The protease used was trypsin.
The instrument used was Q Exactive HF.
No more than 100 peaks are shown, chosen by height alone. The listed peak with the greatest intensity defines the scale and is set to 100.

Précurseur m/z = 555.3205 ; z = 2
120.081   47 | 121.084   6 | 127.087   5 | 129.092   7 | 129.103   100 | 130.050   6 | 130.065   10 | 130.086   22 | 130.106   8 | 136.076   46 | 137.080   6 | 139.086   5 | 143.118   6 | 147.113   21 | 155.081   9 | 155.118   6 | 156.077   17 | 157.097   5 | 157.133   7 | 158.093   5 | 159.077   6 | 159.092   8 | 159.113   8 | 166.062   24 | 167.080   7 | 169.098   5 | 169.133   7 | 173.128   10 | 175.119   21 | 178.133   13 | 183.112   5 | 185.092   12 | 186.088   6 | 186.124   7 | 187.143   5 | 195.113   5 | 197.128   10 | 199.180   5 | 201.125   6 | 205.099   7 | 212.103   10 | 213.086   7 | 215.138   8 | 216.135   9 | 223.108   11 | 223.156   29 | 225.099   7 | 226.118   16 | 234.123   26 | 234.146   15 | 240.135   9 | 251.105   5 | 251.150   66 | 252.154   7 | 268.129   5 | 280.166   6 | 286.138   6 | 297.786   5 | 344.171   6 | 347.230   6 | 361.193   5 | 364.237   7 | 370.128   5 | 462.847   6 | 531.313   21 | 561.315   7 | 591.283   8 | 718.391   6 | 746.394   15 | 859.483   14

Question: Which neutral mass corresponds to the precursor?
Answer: Evaluating 2 × (m/z − 1.00728) gives 1108.626 Da.

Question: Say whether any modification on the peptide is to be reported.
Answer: None to report.

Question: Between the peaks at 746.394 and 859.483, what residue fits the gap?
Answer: gap=113.089; residue=leucine or isoleucine (L/I); residue mass=113.084

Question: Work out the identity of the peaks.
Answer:
* 129.103 = y1-H2O
* 251.150 = b2
* 223.156 = a2
* 130.086 = y1-NH3
* 147.113 = y1
* 531.313 = y5
* 234.146 = y2
* 746.394 = y7
* 859.483 = y8
* 216.135 = y2-H2O
* 252.154 = b2 iso1
* 561.315 = b5-H2O
* 364.237 = b3
* 347.230 = y3

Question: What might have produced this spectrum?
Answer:
* LHLTNPSLSK (near certain)

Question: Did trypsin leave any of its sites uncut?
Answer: No site was missed.